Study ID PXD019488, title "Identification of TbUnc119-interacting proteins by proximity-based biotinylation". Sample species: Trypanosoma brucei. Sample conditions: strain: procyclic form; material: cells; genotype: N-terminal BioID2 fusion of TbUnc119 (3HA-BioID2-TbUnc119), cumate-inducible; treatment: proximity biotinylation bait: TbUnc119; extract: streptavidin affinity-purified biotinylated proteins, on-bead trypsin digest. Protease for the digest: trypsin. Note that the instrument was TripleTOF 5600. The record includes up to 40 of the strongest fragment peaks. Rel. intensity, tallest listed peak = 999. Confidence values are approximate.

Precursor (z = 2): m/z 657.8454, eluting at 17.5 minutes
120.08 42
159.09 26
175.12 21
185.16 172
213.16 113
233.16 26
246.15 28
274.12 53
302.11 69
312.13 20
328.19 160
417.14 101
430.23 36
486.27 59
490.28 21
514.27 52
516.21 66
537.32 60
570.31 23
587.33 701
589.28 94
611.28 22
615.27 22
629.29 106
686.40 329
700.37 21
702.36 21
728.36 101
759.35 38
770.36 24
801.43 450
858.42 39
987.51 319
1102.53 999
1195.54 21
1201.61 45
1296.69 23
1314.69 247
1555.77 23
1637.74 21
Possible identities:
  LVDWDVPMLAR (almost certain, 99%)
Calculated mass: 1313.6802 Da; Precursor mass error: -3.0 ppm; Explained intensity: 89%; Protein match: Adenylosuccinate lyase (Tb09.160.5560, Q38EJ2); Residues: 173-183; Organism: Trypanosoma brucei
Peak assignments: 159.09 is W immonium | 175.12 is y1 | 185.16 is a2 | 213.16 is b2 | 246.15 is y2 | 274.12 is int(DW-CO) | 302.11 is int(DW) | 328.19 is b3 | 417.14 is int(DWD) | 486.27 is a4 | 490.28 is y4 | 514.27 is b4 | 516.21 is int(VDWD) | 570.31 is y5-NH3 | 587.33 is y5 | 611.28 is b5-H2O | 629.29 is b5 | 686.40 is y6 | 728.36 is b6 | 801.43 is y7 | 987.51 is y8 | 1102.53 is y9 | 1201.61 is y10 | 1314.69 is prec